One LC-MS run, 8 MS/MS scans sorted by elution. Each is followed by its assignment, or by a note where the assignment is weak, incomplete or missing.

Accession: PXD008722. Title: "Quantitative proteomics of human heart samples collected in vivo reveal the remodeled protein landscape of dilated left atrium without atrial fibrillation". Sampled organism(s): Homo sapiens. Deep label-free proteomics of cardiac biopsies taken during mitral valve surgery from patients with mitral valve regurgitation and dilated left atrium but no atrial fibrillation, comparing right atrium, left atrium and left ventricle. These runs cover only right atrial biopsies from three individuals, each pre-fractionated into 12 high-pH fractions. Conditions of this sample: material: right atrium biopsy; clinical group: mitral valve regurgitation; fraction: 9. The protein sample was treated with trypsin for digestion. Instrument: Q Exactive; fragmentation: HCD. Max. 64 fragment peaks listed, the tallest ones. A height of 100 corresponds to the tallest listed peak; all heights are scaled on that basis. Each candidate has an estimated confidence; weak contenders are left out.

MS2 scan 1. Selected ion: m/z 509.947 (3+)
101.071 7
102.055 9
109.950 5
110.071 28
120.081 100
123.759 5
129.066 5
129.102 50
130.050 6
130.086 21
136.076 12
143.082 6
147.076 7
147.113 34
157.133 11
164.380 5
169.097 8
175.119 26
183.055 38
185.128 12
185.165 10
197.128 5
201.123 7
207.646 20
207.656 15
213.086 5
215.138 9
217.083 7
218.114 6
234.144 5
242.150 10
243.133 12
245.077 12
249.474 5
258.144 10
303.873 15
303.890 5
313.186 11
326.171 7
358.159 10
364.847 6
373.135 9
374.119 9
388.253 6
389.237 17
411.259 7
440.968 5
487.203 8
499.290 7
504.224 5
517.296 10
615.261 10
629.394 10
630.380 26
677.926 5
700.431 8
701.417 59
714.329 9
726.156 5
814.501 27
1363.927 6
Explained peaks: 147.11 is y1 +K | 389.24 is y3 +LQ[Deamidated] | 517.30 is y4 +Q | 630.38 is y5 +L | 701.42 is y6 +A | 814.50 is y7 +L | 243.13 is b2 +IE | 358.16 is b3 +D | 487.20 is b4 +E | 615.26 is b5 +Q | 714.33 is b6 +V | 129.10 is y1-H2O | 130.09 is y1-NH3 | 258.14 is y2-H2O | 499.29 is y4-H2O | 215.14 is a2 | 313.19 is int. ALQ | 373.14 is int. DEQ | 374.12 is int. EDE | 101.07 is immonium Q | 102.06 is immonium E
Best match: IEDEQVLALQLQ[Deamidated]K [more likely than not]; or IEDEQVLALQ[Deamidated]LQK [less likely]
Precursor neutral mass: 1526.819 Da

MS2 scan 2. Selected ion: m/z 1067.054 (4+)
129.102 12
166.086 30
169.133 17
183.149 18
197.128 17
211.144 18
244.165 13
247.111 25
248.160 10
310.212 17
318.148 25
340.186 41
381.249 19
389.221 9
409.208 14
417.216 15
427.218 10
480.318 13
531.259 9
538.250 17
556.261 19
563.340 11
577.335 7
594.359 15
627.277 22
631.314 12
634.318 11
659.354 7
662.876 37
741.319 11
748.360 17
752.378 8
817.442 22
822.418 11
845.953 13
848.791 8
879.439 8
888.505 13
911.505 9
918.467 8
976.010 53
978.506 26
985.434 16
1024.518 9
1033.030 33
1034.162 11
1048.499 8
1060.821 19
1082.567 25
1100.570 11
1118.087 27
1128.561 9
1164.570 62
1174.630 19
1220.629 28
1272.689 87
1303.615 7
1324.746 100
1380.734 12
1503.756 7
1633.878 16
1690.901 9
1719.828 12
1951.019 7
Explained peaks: 248.16 is y2 +TK | 563.34 is y5 +TTI | 888.51 is y8 +PEV | 1324.75 is y12 | 662.88 is y12^2 | 1633.88 is y15 +PPD | 817.44 is y15^2 | 1690.90 is y16 +G | 845.95 is y16^2 | 1951.02 is y18 +PY | 976.01 is y18^2 | 1033.03 is y19^2 +N | 1082.57 is y20^2 +V | 1118.09 is y21^2 +A | 1174.63 is y22^2 +L | 1272.69 is y24^2 +PV | 848.79 is y24^3 | 1380.73 is y26^2 +SE | 247.11 is b2 +VM[Oxidation] | 318.15 is b3 +A | 417.22 is b4 +V | 531.26 is b5 +N | 659.35 is b6 +K | 822.42 is b7 +Y | 879.44 is b8 +G | 978.51 is b9 +V | 1164.57 is b11 +GE | 631.31 is b12^2 +P | 1503.76 is b14 +LE | 752.38 is b14^2 | 1719.83 is b16 +SE | 129.10 is y1-H2O | 1024.52 is y19-NH3^2 | 1100.57 is b11-CH4SO | 389.22 is a4 | 169.13 is int. PV-CO | 183.15 is int. PL-CO | 197.13 is int. PV | 211.14 is int. PL | 310.21 is int. PVL | 340.19 is int. EPL | 381.25 is int. PVLA | 427.22 is int. PLES | 480.32 is int. PVLAV | 556.26 is int. PLESE | 594.36 is int. PVLAVN | 627.28 is int. PYGPPD
Best match: VM[Oxidation]AVNKYGVGEPLESEPVLAVNPYGPPDPPKNPEVTTITK selected as M+2 [almost certain]
Precursor neutral mass: 4264.187 Da (M+2 peak)

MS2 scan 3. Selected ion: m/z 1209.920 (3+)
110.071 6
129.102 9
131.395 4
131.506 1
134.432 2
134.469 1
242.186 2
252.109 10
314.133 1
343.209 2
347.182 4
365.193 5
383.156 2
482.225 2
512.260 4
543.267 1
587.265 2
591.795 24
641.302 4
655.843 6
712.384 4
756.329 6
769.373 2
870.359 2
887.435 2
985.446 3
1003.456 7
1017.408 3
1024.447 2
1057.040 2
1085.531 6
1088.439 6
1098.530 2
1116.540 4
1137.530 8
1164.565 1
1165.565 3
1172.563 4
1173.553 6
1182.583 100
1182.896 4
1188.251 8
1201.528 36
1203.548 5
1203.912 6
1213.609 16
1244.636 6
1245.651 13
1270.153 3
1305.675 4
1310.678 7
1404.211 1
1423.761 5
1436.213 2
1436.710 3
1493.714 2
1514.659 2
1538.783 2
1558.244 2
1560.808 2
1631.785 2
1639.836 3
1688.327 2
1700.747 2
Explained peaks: 343.21 is y3 +PAR | 887.44 is y9 | 1085.53 is y11 +PT | 543.27 is y11^2 | 1182.58 is y12 +P | 591.80 is y12^2 | 1310.68 is y13 +K | 655.84 is y13^2 | 1423.76 is y14 +L | 712.38 is y14^2 | 1538.78 is y15 +D | 1639.84 is y16 +T | 1057.04 is y21^2 | 1213.61 is y24^2 +PSE | 1270.15 is y25^2 +L | 1305.68 is y26^2 +A | 1436.21 is y28^2 +NM[Oxidation] | 1493.71 is y29^2 +D | 1558.24 is y30^2 +E | 1631.79 is y31^2 +F | 1688.33 is y32^2 +L | 252.11 is b2 +HN | 365.19 is b3 +L | 512.26 is b4 +F | 641.30 is b5 +E | 756.33 is b6 +D | 1017.41 is b8 +NM[Oxidation] | 1088.44 is b9 +A | 1201.53 is b10 +L | 1514.66 is b13 +PSE | 1700.75 is b15 +SV | 1164.57 is y12-H2O | 1165.57 is y12-NH3 | 1404.21 is y28-CH4SO^2 | 347.18 is b3-H2O | 1024.45 is b9-CH4SO | 1137.53 is b10-CH4SO | 985.45 is b18-H2O^2 | 1188.25 is prec-CH4SO^3 | 1203.91 is prec-NH3^3 | 242.19 is int. LK | 314.13 is int. PSE | 587.27 is int. PSESVS | 110.07 is immonium H | 1436.71 is y28^2+i
Best match: HNLFEDNM[Oxidation]ALPSESVSSLTDLKPPTGSNQASPAR selected as M+1 [almost certain]
Precursor neutral mass: 3626.738 Da (M+1 peak)

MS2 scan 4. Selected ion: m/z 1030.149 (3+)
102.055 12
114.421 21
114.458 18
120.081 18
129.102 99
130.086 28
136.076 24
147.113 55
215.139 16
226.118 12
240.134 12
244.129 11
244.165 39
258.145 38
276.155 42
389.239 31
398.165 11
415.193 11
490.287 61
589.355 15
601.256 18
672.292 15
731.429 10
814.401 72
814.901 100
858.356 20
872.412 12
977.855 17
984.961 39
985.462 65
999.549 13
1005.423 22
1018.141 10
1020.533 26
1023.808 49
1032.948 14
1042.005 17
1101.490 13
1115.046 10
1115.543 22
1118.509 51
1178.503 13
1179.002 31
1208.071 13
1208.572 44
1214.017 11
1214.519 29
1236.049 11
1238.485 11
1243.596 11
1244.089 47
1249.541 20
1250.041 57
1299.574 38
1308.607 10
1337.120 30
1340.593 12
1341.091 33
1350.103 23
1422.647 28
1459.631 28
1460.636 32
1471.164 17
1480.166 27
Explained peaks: 147.11 is y1 +K | 276.16 is y2 +E | 389.24 is y3 +L | 490.29 is y4 +T | 589.36 is y5 +V | 731.43 is y7 +AA | 814.40 is y14^2 | 984.96 is y17^2 +PED | 1115.05 is y19^2 +FL | 1208.07 is y21^2 +GE | 1243.60 is y22^2 +A | 1422.65 is y26^2 | 415.19 is b4 | 601.26 is b6 +GE | 672.29 is b7 +A | 858.36 is b9 +GE | 1005.42 is b10 +F | 1118.51 is b11 +L | 1459.63 is b14 +PED | 1178.50 is b21^2 | 1214.02 is b22^2 +A | 1249.54 is b23^2 +A | 129.10 is y1-H2O | 130.09 is y1-NH3 | 258.15 is y2-H2O | 1471.16 is y27-NH3^2 | 226.12 is b2-NH3 | 398.17 is b4-NH3 | 1101.49 is b11-NH3 | 1340.59 is b25-H2O^2 | 1341.09 is b25-NH3^2 | 1023.81 is prec-NH3^3 | 215.14 is int. TL | 102.06 is immonium E | 120.08 is immonium F | 136.08 is immonium Y | 814.90 is y14^2+i | 985.46 is y17^2+i | 1115.54 is y19^2+i | 1179.00 is b21^2+i | 1208.57 is y21^2+i | 1214.52 is b22^2+i | 1244.09 is y22^2+i | 1250.04 is b23^2+i | 1460.64 is b14+i
Best match: KNGN[Deamidated]GEAGEFLPEDFRDGEYEAAVTLEK selected as M+2 [more likely than not]; or KN[Deamidated]GNGEAGEFLPEDFRDGEYEAAVTLEK selected as M+2 [less likely]
Precursor neutral mass: 3087.425 Da (M+2 peak)

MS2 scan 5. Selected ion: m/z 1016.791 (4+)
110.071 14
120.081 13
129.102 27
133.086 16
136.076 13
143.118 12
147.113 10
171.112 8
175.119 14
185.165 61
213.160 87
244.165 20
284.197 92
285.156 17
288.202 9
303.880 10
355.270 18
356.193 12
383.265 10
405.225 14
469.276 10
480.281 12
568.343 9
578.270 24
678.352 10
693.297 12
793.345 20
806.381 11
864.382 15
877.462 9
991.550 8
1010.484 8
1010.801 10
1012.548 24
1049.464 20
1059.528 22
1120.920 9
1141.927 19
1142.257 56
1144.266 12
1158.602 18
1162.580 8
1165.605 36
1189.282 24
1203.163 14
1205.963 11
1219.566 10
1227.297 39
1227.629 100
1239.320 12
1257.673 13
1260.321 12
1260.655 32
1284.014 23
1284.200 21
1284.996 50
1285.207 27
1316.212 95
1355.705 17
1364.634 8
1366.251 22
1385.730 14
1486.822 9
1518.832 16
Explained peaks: 175.12 is y1 +R | 578.27 is y5 | 693.30 is y6 +D | 806.38 is y7 +L | 1355.71 is y12 | 678.35 is y12^2 | 877.46 is y15^2 +RLE | 1203.16 is y21^2 | 1316.21 is y23^2 +PE | 1012.55 is y27^3 | 1141.93 is y31^3 | 1165.61 is y32^3 +A | 1189.28 is y33^3 +A | 1227.30 is y34^3 +N | 1260.32 is y35^3 +V | 213.16 is b2 +VL | 284.20 is b3 +A | 383.27 is b4 +V | 568.34 is b6 +NA | 480.28 is b5-NH3 | 1010.48 is b11-NH3 | 185.17 is a2 | 355.27 is a4 | 143.12 is int. AV-CO | 171.11 is int. AV | 285.16 is int. AVN | 356.19 is int. AVNA | 405.23 is int. PAHV | 110.07 is immonium H | 1142.26 is y31^3+i | 1227.63 is y34^3+i | 1260.66 is y35^3+i
Best match: VLAVNAAGESDPAHVPEPVLVKDRLEPPELILDANM[Oxidation]AR selected as M+2 [highly likely]
Precursor neutral mass: 4063.135 Da (M+2 peak)

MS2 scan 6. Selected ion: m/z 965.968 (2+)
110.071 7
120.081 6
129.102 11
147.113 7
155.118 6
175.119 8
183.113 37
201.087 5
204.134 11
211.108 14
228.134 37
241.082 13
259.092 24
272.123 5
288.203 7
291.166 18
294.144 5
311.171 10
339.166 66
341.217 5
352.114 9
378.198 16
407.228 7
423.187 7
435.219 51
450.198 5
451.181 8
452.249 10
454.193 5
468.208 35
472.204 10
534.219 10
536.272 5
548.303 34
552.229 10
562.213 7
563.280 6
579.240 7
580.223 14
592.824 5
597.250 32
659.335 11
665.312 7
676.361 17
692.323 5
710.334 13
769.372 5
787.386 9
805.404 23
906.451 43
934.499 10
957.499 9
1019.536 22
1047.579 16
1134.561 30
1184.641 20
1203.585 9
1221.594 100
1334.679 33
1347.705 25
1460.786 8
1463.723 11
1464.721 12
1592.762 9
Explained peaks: 147.11 is y1 +K | 204.13 is y2 +G | 291.17 is y3 +S | 378.20 is y4 +S | 435.22 is y5 +G | 548.30 is y6 +L | 676.36 is y7 +Q | 805.40 is y8 +E | 906.45 is y9 +T | 1019.54 is y10 +L | 1134.56 is y11 +D | 1221.59 is y12 +S | 1334.68 is y13 +I | 1463.72 is y14 +E | 1592.76 is y15 +E | 228.13 is b2 +NL | 339.17 is b3 +Q[Ammonia-loss] | 468.21 is b4 +E | 597.25 is b5 +E | 710.33 is b6 +I | 129.10 is y1-H2O | 659.34 is y7-NH3 | 787.39 is y8-H2O | 1203.59 is y12-H2O | 211.11 is b2-NH3 | 450.20 is b4-H2O | 451.18 is b4-NH3 | 579.24 is b5-H2O | 580.22 is b5-NH3 | 692.32 is b6-H2O | 311.17 is a3 | 241.08 is int. Q[Ammonia-loss]E | 259.09 is int. EE | 1464.72 is y14+i
Best match: NLQ[Ammonia-loss]EEISDLTEQLGSSGK [about even]; or N[Ammonia-loss]LQEEISDLTEQLGSSGK [less likely]
Precursor neutral mass: 1929.921 Da

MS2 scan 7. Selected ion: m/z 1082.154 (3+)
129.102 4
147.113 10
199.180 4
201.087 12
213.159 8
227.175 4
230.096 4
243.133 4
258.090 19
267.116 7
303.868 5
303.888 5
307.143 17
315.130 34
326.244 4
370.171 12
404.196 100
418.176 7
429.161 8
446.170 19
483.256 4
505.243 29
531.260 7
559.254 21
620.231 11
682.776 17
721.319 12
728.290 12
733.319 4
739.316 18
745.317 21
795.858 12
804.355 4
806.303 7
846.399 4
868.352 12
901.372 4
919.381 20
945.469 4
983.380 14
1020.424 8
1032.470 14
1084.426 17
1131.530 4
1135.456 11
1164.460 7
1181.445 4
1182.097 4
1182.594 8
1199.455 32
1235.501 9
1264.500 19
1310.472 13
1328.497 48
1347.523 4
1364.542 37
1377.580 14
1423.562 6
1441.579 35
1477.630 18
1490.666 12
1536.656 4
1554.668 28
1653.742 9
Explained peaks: 147.11 is y1 +K | 307.14 is y2 +C[Carbamidomethyl] | 404.20 is y3 +P | 505.24 is y4 +T | 721.32 is y6 +TD | 868.35 is y7 +M[Oxidation] | 983.38 is y8 +D | 1084.43 is y9 +T | 1199.46 is y10 +D | 1328.50 is y11 +E | 1441.58 is y12 +L | 1554.67 is y13 +L | 1653.74 is y14 +V | 201.09 is b2 +AE | 315.13 is b3 +N | 446.17 is b4 +M | 559.25 is b5 +L | 745.32 is b7 +GE | 1164.46 is b11 | 1235.50 is b12 +A | 1364.54 is b13 +E | 1477.63 is b14 +L | 129.10 is y1-H2O | 804.36 is y7-CH4SO | 919.38 is y8-CH4SO | 1020.42 is y9-CH4SO | 1135.46 is y10-CH4SO | 1181.45 is y10-H2O | 1264.50 is y11-CH4SO | 1377.58 is y12-CH4SO | 1423.56 is y12-H2O | 1490.67 is y13-CH4SO | 1536.66 is y13-H2O | 728.29 is b7-NH3 | 1347.52 is b13-NH3 | 418.18 is a4 | 531.26 is a5 | 199.18 is int. LL-CO | 213.16 is int. LV | 227.18 is int. LL | 230.10 is int. PC[Carbamidomethyl]-CO | 243.13 is int. EL | 258.09 is int. PC[Carbamidomethyl] | 326.24 is int. LLV
Best match: AENMLGESTC[Carbamidomethyl]AAELLVLLEDTDM[Oxidation]TDTPC[Carbamidomethyl]K selected as M+1 [almost certain]
Precursor neutral mass: 3243.440 Da (M+1 peak)

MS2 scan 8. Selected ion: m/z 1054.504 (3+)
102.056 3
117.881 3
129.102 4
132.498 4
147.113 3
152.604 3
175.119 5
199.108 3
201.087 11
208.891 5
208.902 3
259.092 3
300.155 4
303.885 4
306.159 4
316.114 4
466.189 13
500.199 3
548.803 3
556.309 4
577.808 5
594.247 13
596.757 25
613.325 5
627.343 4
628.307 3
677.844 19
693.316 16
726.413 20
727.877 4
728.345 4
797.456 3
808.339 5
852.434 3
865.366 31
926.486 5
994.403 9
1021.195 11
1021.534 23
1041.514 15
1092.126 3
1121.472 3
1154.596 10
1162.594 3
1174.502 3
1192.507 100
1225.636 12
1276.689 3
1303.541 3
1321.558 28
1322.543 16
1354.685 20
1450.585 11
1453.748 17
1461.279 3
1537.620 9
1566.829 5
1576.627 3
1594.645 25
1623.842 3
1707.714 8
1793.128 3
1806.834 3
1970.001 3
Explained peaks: 175.12 is y1 +R | 306.16 is y2 +M | 466.19 is y3 +C[Carbamidomethyl] | 594.25 is y4 +Q | 693.32 is y5 +V | 808.34 is y6 +D | 865.37 is y7 +G | 994.40 is y8 +E | 1192.51 is y10 +PT | 596.76 is y10^2 | 1321.56 is y11 +E | 1450.59 is y12 +E | 1537.62 is y13 +S | 1594.65 is y14 +G | 1707.71 is y15 +L | 556.31 is b5 | 627.34 is b6 +A | 726.41 is b7 +V | 797.46 is b8 +A | 926.49 is b9 +E | 1041.51 is b10 +D | 1154.60 is b11 +L | 577.81 is b11^2 | 1225.64 is b12 +A | 613.33 is b12^2 | 1354.69 is b13 +E | 677.84 is b13^2 | 1453.75 is b14 +V | 1566.83 is b15 +L | 1623.84 is b16 +G | 1174.50 is y10-H2O | 1303.54 is y11-H2O | 1576.63 is y14-H2O | 199.11 is int. PT | 201.09 is int. AE | 259.09 is int. EE | 300.16 is int. EAV | 316.11 is int. AED | 500.20 is int. PTEGD | 102.06 is immonium E
Best match: KNLAEAVAEDLAEVLGSEEPTEGDVQC[Carbamidomethyl]MR selected as M+1 [almost certain]
Precursor neutral mass: 3160.490 Da (M+1 peak)